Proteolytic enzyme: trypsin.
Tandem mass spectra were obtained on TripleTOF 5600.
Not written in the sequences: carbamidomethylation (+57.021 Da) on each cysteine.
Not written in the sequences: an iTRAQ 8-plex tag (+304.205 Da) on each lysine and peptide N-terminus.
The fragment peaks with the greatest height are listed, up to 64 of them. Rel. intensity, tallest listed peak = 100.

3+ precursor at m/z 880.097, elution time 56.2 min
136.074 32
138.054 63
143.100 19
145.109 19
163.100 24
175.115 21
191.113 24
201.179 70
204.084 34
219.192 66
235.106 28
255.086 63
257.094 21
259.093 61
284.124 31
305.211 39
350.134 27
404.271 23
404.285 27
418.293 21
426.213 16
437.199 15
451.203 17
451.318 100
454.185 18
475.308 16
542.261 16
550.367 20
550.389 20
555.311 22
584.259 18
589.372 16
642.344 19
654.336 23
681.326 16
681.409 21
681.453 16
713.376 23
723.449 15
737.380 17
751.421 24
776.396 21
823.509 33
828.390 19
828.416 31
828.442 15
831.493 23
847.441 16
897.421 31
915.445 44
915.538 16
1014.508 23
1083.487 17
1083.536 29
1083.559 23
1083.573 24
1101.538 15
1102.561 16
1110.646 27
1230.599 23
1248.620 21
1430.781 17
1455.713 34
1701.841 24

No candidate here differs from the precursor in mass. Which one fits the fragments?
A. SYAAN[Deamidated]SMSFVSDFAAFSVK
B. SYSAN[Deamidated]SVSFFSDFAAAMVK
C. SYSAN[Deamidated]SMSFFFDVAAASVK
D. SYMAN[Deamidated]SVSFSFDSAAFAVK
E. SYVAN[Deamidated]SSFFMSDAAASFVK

B: SYSAN[Deamidated]SVSFFSDFAAAMVK. The counts of b and y ions that match are 3 for A, 11 for B, 8 for C, 3 for D and 4 for E.

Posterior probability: 99%
Interpreted peaks: 136.074 is imm(Y); 350.134 is FSD internal; 451.318 is y1; 550.389 is y2; 555.311 is b2; 642.344 is b3; 713.376 is b4; 823.509 is y5; 828.416 is b5; 897.421 is b6-H2O; 915.445 is b6; 1014.508 is b7; 1083.536 is b8-H2O; 1101.538 is b8; 1230.599 is b9-H2O; 1248.620 is b9